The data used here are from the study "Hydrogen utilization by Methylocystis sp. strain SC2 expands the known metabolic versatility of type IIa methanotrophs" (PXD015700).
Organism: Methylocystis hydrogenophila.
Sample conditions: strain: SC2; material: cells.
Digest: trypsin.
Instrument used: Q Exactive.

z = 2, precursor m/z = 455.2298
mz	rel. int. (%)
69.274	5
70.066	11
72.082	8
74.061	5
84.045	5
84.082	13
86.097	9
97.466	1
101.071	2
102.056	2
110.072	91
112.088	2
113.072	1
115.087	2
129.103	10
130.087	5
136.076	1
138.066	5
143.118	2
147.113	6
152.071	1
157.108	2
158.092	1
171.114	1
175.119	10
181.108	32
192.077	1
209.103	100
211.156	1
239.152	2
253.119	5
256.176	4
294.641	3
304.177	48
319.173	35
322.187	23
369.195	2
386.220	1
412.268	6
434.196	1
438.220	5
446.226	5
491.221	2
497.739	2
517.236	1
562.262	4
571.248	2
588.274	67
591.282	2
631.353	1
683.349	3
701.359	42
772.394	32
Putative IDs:
- HALPGDGSR (prob. 99%)
Modified residues: none
Chemical formula: C37H60N14O13
Error: -1.5 ppm
Share of listed intensity explained: 82%
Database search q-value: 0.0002
Order taken from the database: G7-S8
Assignments: 175.12 = y1 | 319.17 = y3 | 434.20 = y4 | 491.22 = y5 | 588.27 = y6 | 294.64 = y6^2+ | 701.36 = y7 | 772.39 = y8 | 209.10 = b2 | 322.19 = b3 | 157.11 = y1-H2O | 158.09 = y1-NH3 | 571.25 = y6-NH3 | 683.35 = y7-H2O | 304.18 = b3-H2O | 181.11 = a2 | 446.23 = parent-H2O^2+ | 70.07 = P immonium | 86.10 = L/I immonium | 110.07 = H immonium | 112.09 = R-NH3 immonium